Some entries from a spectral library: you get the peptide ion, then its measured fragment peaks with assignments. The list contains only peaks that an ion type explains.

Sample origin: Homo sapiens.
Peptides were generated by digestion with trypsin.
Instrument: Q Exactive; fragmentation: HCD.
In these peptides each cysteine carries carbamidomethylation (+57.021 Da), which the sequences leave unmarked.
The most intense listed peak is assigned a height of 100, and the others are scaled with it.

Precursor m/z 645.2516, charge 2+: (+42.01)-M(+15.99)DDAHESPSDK
110.072  86 immonium H
129.103  69 y1-H2O
130.087  65 y1-NH3
147.113  72 y1
157.098  8 internal SP-CO
162.058  15 a1
167.082  3 internal SP-H2O
181.110  3 internal AH-CO
185.093  8 internal SP
190.054  100 b1
203.067  4 internal SD
209.105  13 internal AH
231.062  10 internal DD
239.115  5 internal HE-CO
241.082  10 b2-CH4SO
244.130  4 y2-H2O
249.098  3 internal HE-H2O
262.140  30 y2
267.109  16 internal HE
282.109  3 internal PSD-H2O
300.120  13 internal PSD
331.165  3 y3-H2O
336.132  3 internal HES-H2O
338.147  8 internal AHE
349.174  15 y3
354.141  11 internal HES
356.108  22 b3-CH4SO
387.151  4 internal SPSD
400.184  29 y7²⁺
420.110  7 b3
425.180  8 internal AHES
427.145  3 b4-CH4SO
428.215  13 y4-H2O
435.704  8 y8²⁺
439.160  5 internal DDAH
446.226  44 y4
493.217  10 y9²⁺
515.247  8 y5-H2O
533.259  42 y5
550.730  8 y10²⁺
564.205  20 b5-CH4SO
600.209  9 a5
613.253  32 p-CH4SO²⁺
628.205  13 b5
662.300  31 y6
757.244  12 b6
780.277  15 b7-CH4SO
799.362  23 y7
844.277  9 b7
870.389  12 y8
1100.444  14 y10
Confidence: 0.99

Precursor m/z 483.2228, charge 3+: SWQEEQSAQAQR
101.071  95 immonium Q
102.055  32 immonium E
112.087  5 immonium R-NH3
131.081  18 internal SA-CO
158.093  13 y1-NH3
159.077  6 internal SA
159.092  22 immonium W
175.119  78 y1
198.087  5 internal QS-H2O
200.103  20 internal AQ
216.099  4 internal QS
230.114  6 internal QE-CO
240.097  29 internal QE-H2O
246.123  85 a2
251.642  5 y4²⁺
258.108  46 internal QE
274.118  80 b2
286.150  22 y2-NH3
303.177  21 y2
357.187  8 y3-NH3
369.141  17 internal QEE-H2O
374.215  87 y3
387.152  19 internal QEE
402.176  20 b3
485.245  41 y4-NH3
502.272  100 y4
531.218  18 b4
573.312  55 y5
660.344  56 y6
771.378  8 y7-NH3
788.399  6 y7
Confidence: 0.99

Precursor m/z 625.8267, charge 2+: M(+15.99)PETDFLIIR
102.056  7 immonium E
112.087  4 immonium R-NH3
120.048  8 a1
120.081  29 immonium F
157.108  2 y1-H2O
158.093  8 y1-NH3
175.119  77 y1
181.097  85 b2-CH4SO
199.108  18 internal PE-CO
199.181  7 internal LI-CO
217.082  2 internal TD
217.100  11 a2
227.084  4 b2-H2O
227.103  18 internal PE
227.175  5 internal LI
233.165  5 internal FL-CO
235.107  3 internal DF-CO
245.095  24 b2
261.160  8 internal FL
263.103  4 internal DF
271.177  18 y2-NH3
288.203  27 y2
310.140  24 b3-CH4SO
328.150  4 internal PET
356.126  6 b3-H2O
364.151  9 internal TDF
374.138  12 b3
374.244  2 internal FLI
376.187  5 internal DFL
384.262  5 y3-NH3
401.288  35 y3
443.176  6 internal PETD
475.188  6 b4
477.235  6 internal TDFL
514.372  30 y4
526.216  8 b5-CH4SO
543.302  11 y9-H2O²⁺
552.309  13 y9²⁺
593.828  100 p-CH4SO²⁺
616.820  5 p-H2O²⁺
661.440  99 y5
673.279  6 b6-CH4SO
776.467  47 y6
786.363  6 b7-CH4SO
859.505  4 y7-H2O
877.514  83 y7
899.447  4 b8-CH4SO
988.547  14 y8-H2O
1006.556  40 y8
1012.538  2 b9-CH4SO
1103.611  37 y9
Confidence: 0.99